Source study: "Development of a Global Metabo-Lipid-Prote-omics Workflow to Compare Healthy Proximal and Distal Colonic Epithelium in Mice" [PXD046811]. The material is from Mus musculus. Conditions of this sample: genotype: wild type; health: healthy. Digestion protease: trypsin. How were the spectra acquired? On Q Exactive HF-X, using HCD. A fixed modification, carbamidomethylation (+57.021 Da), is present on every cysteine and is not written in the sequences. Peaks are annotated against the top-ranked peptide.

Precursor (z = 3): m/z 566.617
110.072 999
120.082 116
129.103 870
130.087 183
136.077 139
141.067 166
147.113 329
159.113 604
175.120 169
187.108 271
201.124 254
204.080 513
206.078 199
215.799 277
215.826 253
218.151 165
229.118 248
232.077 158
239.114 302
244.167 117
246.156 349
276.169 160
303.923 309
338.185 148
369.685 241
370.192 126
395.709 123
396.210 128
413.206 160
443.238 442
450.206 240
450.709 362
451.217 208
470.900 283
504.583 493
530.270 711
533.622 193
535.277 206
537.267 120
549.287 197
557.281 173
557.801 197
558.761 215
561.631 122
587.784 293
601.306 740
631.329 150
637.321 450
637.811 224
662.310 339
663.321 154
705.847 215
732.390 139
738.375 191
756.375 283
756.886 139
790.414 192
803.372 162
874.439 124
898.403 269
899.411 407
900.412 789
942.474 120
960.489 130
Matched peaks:
y1 +R: 175.120
y4 +PGN: 443.238
y5 +S: 530.270
y6 +A: 601.306
y7 +H: 738.375
y7 2+: 369.685
y8 2+ +S: 413.206
y10 2+ +TF: 537.267
y11 2+ +T: 587.784
y12 2+ +V: 637.321
y13 2+ +H: 705.847
y13 3+: 470.900
y14 2+ +T: 756.375
y14 3+: 504.583
b2 +SV: 187.108
b9: 960.489
b9-H2O: 942.474
a2: 159.113
internal VTH: 338.185
immonium H: 110.072
immonium F: 120.082
Interpretation: SVTHVTTFSHASPGNR
Match probability: 99%
Chemical formula: C72H112N24O24
Theoretical neutral mass: 1696.8281 Da
Bond coverage: 11 of 15
Organism: Mus musculus
Neutral mass: 1696.829 Da
Cleavage: one end was not made by the enzyme
Order taken from the database: S1-V2, T7-F8, P13-N15